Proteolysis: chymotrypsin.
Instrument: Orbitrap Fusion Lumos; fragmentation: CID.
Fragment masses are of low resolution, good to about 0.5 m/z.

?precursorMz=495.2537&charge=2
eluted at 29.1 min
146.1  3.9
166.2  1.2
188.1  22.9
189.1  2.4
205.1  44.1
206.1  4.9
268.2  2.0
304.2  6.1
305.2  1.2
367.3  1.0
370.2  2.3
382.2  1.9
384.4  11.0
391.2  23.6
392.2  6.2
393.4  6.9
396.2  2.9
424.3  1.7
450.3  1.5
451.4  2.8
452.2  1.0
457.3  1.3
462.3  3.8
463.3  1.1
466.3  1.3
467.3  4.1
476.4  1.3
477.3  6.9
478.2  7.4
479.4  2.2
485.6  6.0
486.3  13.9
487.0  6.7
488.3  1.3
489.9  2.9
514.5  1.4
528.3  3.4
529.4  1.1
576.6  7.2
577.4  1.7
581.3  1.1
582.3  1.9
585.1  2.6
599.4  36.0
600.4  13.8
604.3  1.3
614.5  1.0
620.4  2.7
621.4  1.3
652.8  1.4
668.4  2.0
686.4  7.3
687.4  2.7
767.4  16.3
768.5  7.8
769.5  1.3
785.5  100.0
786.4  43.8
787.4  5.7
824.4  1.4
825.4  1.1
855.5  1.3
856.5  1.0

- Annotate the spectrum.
  205.1,y1 +W
304.2,y2 +V
391.2,y3 +S
462.3,y4 +A
620.4,y6 +SA
370.2,b3 +QQI
528.3,b5 +SA
599.4,b6 +A
686.4,b7 +S
785.5,b8 +V
188.1,y1-NH3
668.4,b7-H2O
767.4,b8-H2O
486.3,prec-H2O(2+)
392.2,y3+i
463.3,y4+i
529.4,b5+i
600.4,b6+i
621.4,y6+i
687.4,b7+i
786.4,b8+i

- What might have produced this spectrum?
  QQISAASVW - 99%